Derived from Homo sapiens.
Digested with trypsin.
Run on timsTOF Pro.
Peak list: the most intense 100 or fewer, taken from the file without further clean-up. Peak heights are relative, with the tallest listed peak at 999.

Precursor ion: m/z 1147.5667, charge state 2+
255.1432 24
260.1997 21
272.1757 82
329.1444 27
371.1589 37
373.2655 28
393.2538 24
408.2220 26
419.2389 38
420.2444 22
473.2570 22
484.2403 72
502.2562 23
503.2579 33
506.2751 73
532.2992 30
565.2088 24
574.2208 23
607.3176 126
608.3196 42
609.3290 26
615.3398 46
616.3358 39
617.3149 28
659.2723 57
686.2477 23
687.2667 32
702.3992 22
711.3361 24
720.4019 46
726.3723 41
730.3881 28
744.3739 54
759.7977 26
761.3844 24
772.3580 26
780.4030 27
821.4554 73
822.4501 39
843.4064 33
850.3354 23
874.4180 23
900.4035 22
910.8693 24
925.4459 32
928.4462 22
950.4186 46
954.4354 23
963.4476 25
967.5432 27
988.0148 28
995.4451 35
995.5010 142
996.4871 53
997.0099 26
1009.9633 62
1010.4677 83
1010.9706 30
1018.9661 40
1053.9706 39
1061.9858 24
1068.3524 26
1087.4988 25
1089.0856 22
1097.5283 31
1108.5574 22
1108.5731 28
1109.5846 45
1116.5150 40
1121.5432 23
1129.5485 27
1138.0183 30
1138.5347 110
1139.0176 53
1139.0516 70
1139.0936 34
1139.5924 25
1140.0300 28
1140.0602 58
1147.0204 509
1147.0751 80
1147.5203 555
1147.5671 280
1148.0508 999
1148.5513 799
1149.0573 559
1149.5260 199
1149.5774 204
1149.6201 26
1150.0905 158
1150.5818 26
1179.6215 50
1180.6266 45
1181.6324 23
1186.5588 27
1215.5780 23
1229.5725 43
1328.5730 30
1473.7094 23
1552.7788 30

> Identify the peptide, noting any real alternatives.
1. EATSILEENQALC[Propionamide]TITSFPR (0.99)

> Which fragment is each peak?
255.1432 = y2-17; 272.1757 = y2; 371.1589 = b4-18; 419.2389 = y3; 420.2444 = y3 13C; 484.2403 = b5-18; 502.2562 = b5; 506.2751 = y4; 607.3176 = y5; 608.3196 = y5 13C; 615.3398 = b6; 702.3992 = y6-18; 720.4019 = y6; 726.3723 = b7-18; 744.3739 = b7; 821.4554 = y7; 988.0148 = y17-18^2+; 995.5010 = y8; 997.0099 = y17^2+; 1097.5283 = b10-18; 1108.5731 = y9; 1139.0516 = precursor-17^2+; 1147.5671 = precursor^2+; 1179.6215 = y10; 1180.6266 = y10 13C; 1181.6324 = y10 13C2; 1186.5588 = b11; 1473.7094 = b13